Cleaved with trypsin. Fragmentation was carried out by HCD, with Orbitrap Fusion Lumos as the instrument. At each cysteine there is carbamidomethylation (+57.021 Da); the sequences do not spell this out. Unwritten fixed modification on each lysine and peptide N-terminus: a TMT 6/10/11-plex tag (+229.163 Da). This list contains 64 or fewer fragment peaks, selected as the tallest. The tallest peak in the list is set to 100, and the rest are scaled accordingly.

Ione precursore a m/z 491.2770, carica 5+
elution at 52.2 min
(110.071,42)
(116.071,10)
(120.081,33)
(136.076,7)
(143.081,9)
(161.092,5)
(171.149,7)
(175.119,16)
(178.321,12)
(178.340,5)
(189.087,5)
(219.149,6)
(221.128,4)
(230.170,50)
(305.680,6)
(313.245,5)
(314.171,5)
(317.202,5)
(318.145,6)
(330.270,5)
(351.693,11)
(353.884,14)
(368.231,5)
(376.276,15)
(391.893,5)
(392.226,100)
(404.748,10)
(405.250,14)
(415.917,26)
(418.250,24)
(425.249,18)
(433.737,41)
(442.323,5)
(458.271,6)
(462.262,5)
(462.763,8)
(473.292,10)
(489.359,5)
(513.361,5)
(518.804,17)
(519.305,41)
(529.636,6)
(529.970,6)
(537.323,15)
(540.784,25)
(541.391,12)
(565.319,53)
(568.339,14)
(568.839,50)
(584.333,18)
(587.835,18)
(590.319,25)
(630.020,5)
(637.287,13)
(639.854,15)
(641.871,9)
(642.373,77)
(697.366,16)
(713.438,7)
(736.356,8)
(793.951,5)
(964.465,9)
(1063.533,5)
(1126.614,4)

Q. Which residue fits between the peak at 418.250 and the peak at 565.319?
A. The distance between the peaks is 147.069, which fits the residue mass of phenylalanine (F), 147.068.

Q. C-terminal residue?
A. R (arginine).

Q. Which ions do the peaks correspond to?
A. 175.12 y1+ +R | 433.74 y6++ | 540.78 y8++ +VD | 590.32 y9++ +V | 639.85 y10++ +V | 697.37 y11++ +D | 584.33 y12+++ +K | 630.02 y13+++ +H | 317.20 b1+ +S | 418.25 b2+ +T | 565.32 b3+ +F | 351.69 b4++ +H | 353.88 b5+++ +K | 587.84 b6++ +D | 392.23 b6+++ | 425.25 b7+++ +V | 458.27 b8+++ +V | 793.95 b10++ +VD | 529.64 b10+++ | 637.29 y4-NH3+ | 736.36 y5-NH3+ | 964.47 y7-NH3+ | 1063.53 y8-NH3+ | 537.32 a3+ | 314.17 int. DVV | 473.29 int. KD | 110.07 Imm-H | 120.08 Imm-F | 136.08 Imm-Y | 230.17 tag ion | 529.97 b10+++ 13C

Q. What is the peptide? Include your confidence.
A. STFHKDVVVDLVCYRR
Confidence in the match: 99%

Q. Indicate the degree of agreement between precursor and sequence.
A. The mass error is +1.0 ppm, as the calculated m/z is 491.2765.